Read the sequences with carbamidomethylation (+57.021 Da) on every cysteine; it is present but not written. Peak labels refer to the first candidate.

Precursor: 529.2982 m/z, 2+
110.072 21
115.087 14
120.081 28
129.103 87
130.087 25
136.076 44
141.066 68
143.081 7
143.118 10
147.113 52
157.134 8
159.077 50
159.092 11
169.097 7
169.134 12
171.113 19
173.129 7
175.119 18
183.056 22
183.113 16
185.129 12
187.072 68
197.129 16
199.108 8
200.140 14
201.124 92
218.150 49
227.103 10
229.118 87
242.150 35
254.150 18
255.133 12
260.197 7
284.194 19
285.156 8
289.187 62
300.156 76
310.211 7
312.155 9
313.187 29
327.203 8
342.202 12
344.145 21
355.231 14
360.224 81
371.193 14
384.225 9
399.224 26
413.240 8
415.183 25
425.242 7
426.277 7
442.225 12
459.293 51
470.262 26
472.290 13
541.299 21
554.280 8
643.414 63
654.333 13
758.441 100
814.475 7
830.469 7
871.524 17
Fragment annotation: 147.113 y1 +K, 218.150 y2 +A, 289.187 y3 +A, 360.224 y4 +A, 459.293 y5 +V, 643.414 y7 +LA, 758.441 y8 +D, 871.524 y9 +I, 187.072 b2 +AD, 300.156 b3 +I, 415.183 b4 +D, 129.103 y1-H2O, 130.087 y1-NH3, 200.140 y2-H2O, 201.124 y2-NH3, 159.077 a2, 115.087 int AA-CO, 143.081 int AA, 143.118 int AV-CO, 157.134 int LA-CO, 171.113 int AV, 185.129 int LA, 229.118 int DI, 242.150 int AVA, 284.194 int LAV, 313.187 int AVAA, 342.202 int IDL, 344.145 int DID, 355.231 int LAVA, 399.224 int DLAV, 413.240 int IDLA
Best hit: ADIDLAVAAAK
Confidence: almost certain
Other candidates: none
Mods: none
Formula: C46H80N12O16
Calculated monoisotopic mass: 1056.5815 Da
Share of listed intensity explained: 71%
Observed mass: 1056.582 Da
Order not shown by the fragments: A1-D2, L5-A6

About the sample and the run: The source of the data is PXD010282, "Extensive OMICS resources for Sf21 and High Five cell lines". The study's record names Spodoptera frugiperda and Trichoplusia ni. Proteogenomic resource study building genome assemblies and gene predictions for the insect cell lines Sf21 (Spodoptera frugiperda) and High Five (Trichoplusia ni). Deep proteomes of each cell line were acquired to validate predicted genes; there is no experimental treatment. Experimental condition: strain: Sf21; material: cells; extract: tryptic peptides, high pH reversed-phase prefractionated; method: MaxQuant Andromeda peak list, HCD FTMS. The digestion used trypsin. Fragment m/z values are singly charged equivalents where a charge could be assigned, and as recorded otherwise.